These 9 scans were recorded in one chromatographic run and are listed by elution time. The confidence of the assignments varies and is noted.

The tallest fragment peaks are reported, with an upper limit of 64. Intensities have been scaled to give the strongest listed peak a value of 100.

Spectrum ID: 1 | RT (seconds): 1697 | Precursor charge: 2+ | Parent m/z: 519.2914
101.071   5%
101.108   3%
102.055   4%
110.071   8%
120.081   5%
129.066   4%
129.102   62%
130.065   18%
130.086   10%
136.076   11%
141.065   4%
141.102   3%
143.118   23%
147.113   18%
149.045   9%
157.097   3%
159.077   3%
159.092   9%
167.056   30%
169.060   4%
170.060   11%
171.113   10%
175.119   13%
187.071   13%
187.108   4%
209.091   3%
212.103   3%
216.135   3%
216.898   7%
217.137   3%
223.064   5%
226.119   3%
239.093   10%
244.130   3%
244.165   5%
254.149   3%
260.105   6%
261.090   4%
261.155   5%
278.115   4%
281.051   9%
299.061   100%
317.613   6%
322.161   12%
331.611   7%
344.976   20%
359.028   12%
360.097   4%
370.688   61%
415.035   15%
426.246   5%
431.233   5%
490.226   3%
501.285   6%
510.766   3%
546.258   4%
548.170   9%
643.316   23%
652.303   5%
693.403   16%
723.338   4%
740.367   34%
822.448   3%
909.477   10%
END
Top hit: KSEPAVGPPR (highly likely, 90%)
Modifications: none
Precursor error: +1.6 ppm
Bond coverage: 5 of 9
Taxon: Homo sapiens
Order not shown by the fragments: P4-V6, G7-P9
Peak identities: 693.40 is y7, 175.12 is y1, 909.48 is y9, 426.25 is y4, 102.06 is imm. E, 822.45 is y8, 101.11 is a1, 216.14 is b2

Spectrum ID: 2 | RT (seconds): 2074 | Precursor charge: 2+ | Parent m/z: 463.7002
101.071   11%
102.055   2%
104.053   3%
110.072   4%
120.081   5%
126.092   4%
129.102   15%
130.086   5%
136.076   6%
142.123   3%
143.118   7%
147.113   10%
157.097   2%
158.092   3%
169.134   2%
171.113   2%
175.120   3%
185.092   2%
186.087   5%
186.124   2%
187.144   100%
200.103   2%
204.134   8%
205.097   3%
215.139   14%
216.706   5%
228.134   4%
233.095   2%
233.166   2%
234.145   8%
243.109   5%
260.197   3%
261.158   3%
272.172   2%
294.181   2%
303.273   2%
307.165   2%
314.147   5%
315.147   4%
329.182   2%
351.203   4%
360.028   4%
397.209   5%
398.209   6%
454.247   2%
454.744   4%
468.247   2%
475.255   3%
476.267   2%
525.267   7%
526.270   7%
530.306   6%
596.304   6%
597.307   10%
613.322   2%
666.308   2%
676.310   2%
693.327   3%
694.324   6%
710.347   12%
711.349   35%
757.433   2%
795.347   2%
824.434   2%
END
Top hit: MENEEFK (highly likely, 90%)
Modifications: none
Precursor error: +0.8 ppm
Bond coverage: 4 of 6
Taxon: Homo sapiens
Order not shown by the fragments: N3-E5
Peak identities: 129.10 is y1-H2O, 147.11 is y1, 130.09 is y1-NH3, 120.08 is imm. F, 104.05 is imm. M, 233.10 is a2, 102.06 is imm. E, 666.31 is y5, 294.18 is y2, 795.35 is y6
Probable co-eluting peptide: TLNAGAYSK/2 at m/z 462.74, with 215.14 is b2, 234.15 is y2, 329.18 is b3, 397.21 is y3, 468.25 is y4, 525.27 is y5, 596.30 is y6, 710.35 is y7

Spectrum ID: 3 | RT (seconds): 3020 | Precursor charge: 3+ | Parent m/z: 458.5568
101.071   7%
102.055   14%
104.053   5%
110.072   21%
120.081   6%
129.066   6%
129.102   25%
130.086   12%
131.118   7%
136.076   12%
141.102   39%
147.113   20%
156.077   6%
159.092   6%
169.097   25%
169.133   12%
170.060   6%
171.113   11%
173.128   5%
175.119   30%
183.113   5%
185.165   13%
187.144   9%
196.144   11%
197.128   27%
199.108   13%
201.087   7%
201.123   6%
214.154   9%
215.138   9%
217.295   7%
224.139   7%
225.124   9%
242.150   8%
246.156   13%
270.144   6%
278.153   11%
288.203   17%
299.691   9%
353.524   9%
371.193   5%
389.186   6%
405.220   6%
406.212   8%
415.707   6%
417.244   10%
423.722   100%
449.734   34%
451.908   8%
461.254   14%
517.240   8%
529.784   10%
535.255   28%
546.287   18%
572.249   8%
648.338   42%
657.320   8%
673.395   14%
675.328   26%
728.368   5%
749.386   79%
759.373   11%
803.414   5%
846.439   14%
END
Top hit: VLEMEHTQQMK (more likely than not, 80%)
Peak identities: 129.10 is y1-H2O, 110.07 is imm. H, 147.11 is y1, 102.06 is imm. E, 185.17 is a2, 130.09 is y1-NH3, 278.15 is y2, 406.21 is y3, 517.24 is y4-NH3, 572.25 is y9-H2O²⁺, 101.07 is imm. Q, 389.19 is y3-NH3, 104.05 is imm. M
Probable co-eluting peptide: APTIEQMK/2 at m/z 459.24, with 169.10 is b2, 270.14 is b3, 535.26 is y4, 648.34 is y5, 749.39 is y6, 846.44 is y7

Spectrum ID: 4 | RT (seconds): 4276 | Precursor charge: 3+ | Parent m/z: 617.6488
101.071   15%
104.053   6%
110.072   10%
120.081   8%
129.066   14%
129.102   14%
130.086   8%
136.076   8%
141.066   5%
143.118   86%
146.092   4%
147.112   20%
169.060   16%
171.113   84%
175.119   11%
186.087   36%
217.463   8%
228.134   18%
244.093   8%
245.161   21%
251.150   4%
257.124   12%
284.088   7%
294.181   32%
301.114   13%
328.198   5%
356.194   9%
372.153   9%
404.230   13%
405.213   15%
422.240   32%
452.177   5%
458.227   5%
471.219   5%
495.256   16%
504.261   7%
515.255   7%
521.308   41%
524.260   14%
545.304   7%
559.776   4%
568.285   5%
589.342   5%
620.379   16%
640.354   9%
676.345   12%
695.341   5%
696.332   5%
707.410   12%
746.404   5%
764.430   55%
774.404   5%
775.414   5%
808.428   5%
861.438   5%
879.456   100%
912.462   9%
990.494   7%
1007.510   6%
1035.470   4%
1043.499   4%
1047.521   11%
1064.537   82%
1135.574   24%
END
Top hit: AGSHIQTLMGSQSLQHR (highly likely, 90%)
Modifications: none
Precursor error: +1.5 ppm
Bond coverage: 6 of 16
Taxon: Homo sapiens
Order not shown by the fragments: A1-G2, S3-T7, G10-Q12, S13-H16
Peak identities: 101.07 is a2, 129.07 is b2, 175.12 is y1, 110.07 is imm. H, 640.35 is y5, 912.46 is y8, 104.05 is imm. M, 808.43 is b8, 695.34 is b7, 1043.50 is y9
Probable co-eluting peptide: VAGQDGSVVQFK/2 at m/z 617.83, with 147.11 is y1, 171.11 is b2, 228.13 is b3, 294.18 is y2, 356.19 is b4, 422.24 is y3, 471.22 is b5, 521.31 is y4, 620.38 is y5, 707.41 is y6, 764.43 is y7, 879.46 is y8, 1007.51 is y9, 1064.54 is y10, 1135.57 is y11

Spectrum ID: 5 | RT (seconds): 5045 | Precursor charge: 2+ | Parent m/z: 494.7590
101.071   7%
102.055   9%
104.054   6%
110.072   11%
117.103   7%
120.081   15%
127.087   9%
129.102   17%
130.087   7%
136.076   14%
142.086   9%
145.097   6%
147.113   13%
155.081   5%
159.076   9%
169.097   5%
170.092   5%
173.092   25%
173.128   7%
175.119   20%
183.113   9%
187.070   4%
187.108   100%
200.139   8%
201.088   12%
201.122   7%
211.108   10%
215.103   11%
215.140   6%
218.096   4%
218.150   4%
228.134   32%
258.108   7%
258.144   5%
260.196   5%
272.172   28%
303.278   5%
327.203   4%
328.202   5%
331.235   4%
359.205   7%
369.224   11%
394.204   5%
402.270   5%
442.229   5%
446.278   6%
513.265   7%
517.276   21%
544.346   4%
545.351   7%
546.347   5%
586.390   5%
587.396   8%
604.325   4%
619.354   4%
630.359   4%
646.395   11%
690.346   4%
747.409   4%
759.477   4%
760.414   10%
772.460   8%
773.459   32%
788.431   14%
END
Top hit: AESALPSWK (highly likely, 90%)
Modifications: none
Precursor error: +0.9 ppm
Bond coverage: 4 of 8
Taxon: Homo sapiens
Order not shown by the fragments: A1-E2, S3-A4, P6-W8
Peak identities: 173.09 is a2, 517.28 is y4, 129.10 is y1-H2O, 788.43 is y7, 147.11 is y1, 201.09 is b2, 102.06 is imm. E, 130.09 is y1-NH3, 630.36 is y5

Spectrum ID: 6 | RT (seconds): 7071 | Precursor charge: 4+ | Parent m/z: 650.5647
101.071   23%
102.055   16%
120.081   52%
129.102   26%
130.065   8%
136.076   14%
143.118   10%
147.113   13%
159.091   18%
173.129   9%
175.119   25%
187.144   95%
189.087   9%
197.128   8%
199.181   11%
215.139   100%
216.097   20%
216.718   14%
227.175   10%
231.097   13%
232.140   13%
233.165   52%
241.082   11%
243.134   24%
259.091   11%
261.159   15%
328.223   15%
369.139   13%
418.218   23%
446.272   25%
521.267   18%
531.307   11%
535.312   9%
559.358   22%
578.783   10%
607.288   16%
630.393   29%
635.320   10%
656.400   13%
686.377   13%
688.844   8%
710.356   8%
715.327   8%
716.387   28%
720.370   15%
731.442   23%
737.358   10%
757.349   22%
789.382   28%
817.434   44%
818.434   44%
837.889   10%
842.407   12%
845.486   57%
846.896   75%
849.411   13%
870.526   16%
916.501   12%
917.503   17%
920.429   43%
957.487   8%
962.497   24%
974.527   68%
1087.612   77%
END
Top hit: EEITKDAEGLDEIDHAEMELRR (highly likely, 90%)
Modifications: none
Precursor error: +2.5 ppm
Bond coverage: 7 of 21
Taxon: Homo sapiens
Order not shown by the fragments: I3-E8, G9-L10, D11-E12, H15-R21
Peak identities: 175.12 is y1, 757.35 is y12²⁺, 521.27 is y8²⁺, 102.06 is a1, 686.38 is y5-H2O, 231.10 is a2, 842.41 is y14²⁺, 259.09 is b2, 241.08 is b2-H2O, 635.32 is y10²⁺, 578.78 is y9²⁺
Probable co-eluting peptide: TLLENTAITIGR/2 at m/z 651.38, with 215.14 is b2, 232.14 is y2, 328.22 is b3, 446.27 is y4, 559.36 is y5, 630.39 is y6, 731.44 is y7, 845.49 is y8, 974.53 is y9, 1087.61 is y10

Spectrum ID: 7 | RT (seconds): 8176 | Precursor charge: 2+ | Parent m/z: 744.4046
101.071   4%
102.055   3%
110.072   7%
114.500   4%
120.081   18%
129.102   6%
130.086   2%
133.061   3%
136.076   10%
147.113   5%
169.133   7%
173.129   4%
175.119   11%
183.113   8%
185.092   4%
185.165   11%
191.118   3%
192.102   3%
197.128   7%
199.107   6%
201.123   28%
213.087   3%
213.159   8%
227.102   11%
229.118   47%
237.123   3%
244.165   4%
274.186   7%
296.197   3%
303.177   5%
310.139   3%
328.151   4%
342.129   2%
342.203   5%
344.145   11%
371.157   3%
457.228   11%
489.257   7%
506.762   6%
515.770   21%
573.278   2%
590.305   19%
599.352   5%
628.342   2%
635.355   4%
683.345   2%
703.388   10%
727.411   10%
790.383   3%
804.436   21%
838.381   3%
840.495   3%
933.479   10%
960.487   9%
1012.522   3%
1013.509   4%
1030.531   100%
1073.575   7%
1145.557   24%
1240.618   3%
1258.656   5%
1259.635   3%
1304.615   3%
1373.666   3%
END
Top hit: AFPVLGIDYTHVR (highly likely, 90%)
Modifications: none
Precursor error: +0.9 ppm
Bond coverage: 6 of 12
Taxon: Homo sapiens
Order not shown by the fragments: A1-F2, P3-V4, G6-I7, D8-H11
Peak identities: 120.08 is imm. F, 175.12 is y1, 136.08 is imm. Y, 960.49 is y8, 274.19 is y2, 1073.58 is y9, 110.07 is imm. H, 635.36 is y11²⁺, 790.38 is y6, 191.12 is a2
Probable co-eluting peptide: LDIDPETITWQR/2 at m/z 743.88, with 229.12 is b2, 303.18 is y2, 342.20 is b3, 457.23 is b4, 489.26 is y3, 590.31 is y4, 703.39 is y5, 804.44 is y6, 933.48 is y7, 1030.53 is y8, 1145.56 is y9, 1373.67 is y11

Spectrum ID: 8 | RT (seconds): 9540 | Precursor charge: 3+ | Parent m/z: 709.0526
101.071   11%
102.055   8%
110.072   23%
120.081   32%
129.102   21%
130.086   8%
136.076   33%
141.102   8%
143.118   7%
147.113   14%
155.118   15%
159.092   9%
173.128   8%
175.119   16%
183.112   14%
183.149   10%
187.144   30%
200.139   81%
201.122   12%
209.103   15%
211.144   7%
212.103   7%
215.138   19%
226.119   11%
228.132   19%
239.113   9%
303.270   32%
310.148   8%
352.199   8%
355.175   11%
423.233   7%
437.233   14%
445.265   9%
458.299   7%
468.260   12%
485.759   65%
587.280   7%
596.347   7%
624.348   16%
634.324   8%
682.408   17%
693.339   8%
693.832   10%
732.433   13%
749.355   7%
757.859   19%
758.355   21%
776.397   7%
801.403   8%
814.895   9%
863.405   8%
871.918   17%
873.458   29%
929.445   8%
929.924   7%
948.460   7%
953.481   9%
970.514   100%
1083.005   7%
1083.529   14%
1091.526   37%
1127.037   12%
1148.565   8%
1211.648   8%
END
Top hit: TLSLSGNQLGALPPQLC(cam)SLR (highly likely, 90%)
Modifications: carbamidomethylation on C17
Precursor error: -0.1 ppm
Bond coverage: 7 of 19
Taxon: Homo sapiens
Order not shown by the fragments: T1-L2, S3-Q8, G10-L12, Q15-L19
Peak identities: 970.51 is y8, 485.76 is y8²⁺, 187.14 is a2, 873.46 is y7, 215.14 is b2, 175.12 is y1, 437.23 is y7²⁺, 101.07 is imm. Q, 953.48 is y8-NH3, 1211.65 is y11, 801.40 is b8, 776.40 is y6

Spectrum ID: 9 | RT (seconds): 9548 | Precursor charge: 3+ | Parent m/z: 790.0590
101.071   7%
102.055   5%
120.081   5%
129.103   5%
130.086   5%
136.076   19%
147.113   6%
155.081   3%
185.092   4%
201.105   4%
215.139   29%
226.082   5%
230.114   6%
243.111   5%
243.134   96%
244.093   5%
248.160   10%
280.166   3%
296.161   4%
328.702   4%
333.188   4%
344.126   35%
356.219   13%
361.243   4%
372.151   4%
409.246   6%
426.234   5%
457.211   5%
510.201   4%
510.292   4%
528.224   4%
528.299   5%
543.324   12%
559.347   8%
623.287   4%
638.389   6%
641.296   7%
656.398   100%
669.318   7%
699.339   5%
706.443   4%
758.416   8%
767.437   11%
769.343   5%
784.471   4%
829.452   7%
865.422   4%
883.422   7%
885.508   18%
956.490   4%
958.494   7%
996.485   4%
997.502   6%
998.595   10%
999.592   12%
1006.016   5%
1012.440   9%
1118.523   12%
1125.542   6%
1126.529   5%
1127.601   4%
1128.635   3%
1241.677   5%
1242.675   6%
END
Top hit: GPINYSLAGTYIC(cam)EATNPIGTR (highly likely, 90%)
Modifications: carbamidomethylation on C13
Precursor error: +1.0 ppm
Bond coverage: 7 of 21
Taxon: Homo sapiens
Order not shown by the fragments: G1-P2, I3-I12, T16-N17, P18-I19, G20-R22
Peak identities: 136.08 is imm. Y, 1118.52 is y10, 543.32 is y5, 758.42 is y7, 958.49 is y9, 829.45 is y8, 102.06 is imm. E, 333.19 is y3, 956.49 is b10-H2O, 155.08 is b2

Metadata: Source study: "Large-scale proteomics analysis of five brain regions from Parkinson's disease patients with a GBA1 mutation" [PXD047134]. The sample material stems from Homo sapiens. Tissue lysed in 5% SDS, S-Trap digestion with trypsin, nanoUPLC C18 (T3 HSS) 150 min gradient, Q Exactive HFX, data-dependent acquisition Top20. Sample conditions: material: brain tissue; clinical group: idiopathic Parkinson's disease. The enzyme used for digestion was trypsin. Peptides were fragmented with HCD.